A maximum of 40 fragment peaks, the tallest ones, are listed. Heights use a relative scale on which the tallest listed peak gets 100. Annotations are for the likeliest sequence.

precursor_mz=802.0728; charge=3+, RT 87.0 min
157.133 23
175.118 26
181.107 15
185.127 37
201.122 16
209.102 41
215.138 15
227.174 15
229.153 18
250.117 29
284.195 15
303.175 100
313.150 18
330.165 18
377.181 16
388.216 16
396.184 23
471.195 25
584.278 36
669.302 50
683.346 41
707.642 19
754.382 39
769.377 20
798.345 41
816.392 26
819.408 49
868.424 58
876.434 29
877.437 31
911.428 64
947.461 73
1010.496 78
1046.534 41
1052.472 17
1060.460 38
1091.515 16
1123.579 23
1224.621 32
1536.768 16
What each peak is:
175.118  y1 +R
303.175  y2 +Q
669.302  y6
798.345  y7 +E
911.428  y8 +I
1010.496  y9 +V
1123.579  y10 +I
1224.621  y11 +T
1536.768  y14 +PSQ
209.102  b2 +HA
471.195  b4 +DF
584.278  b5 +L
683.346  b6 +V
754.382  b7 +A
868.424  b8 +N
947.461  b9-H2O
181.107  a2
215.138  TI internal
284.195  LVA internal
313.150  PSQ internal
Candidate sequences:
* HADFLVANPSQTIVIEGHGDQR: confident
Modified residues: none | Precursor error: +1.4 ppm | Matched intensity: 62% | Cleavages seen: 14 of 21 | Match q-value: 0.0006 | Neutral mass: 2403.197 Da

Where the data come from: Protein cleavage by trypsin. Source instrument: Q Exactive.